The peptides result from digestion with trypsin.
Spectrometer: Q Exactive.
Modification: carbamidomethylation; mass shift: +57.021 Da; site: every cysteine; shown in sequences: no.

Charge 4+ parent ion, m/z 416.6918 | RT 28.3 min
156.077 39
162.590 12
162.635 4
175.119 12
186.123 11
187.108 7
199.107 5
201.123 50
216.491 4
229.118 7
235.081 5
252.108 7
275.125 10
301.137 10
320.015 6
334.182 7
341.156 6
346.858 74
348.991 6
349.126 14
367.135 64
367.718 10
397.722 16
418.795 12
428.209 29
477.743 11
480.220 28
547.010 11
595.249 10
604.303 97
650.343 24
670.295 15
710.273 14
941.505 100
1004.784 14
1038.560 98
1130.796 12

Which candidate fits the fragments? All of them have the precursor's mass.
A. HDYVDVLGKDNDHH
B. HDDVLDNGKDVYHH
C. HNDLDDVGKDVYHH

Answer: C

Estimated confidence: 99%
Explained peaks:
367.135,b(3)
156.077,y(1)
428.209,y(7)++
480.220,b(4)
670.295,y(5)
349.126,b(3)-H2O
710.273,b(6)
477.743,y(8)++
595.249,b(5)
275.125,y(2)-H2O
252.108,b(2)
235.081,b(2)-NH3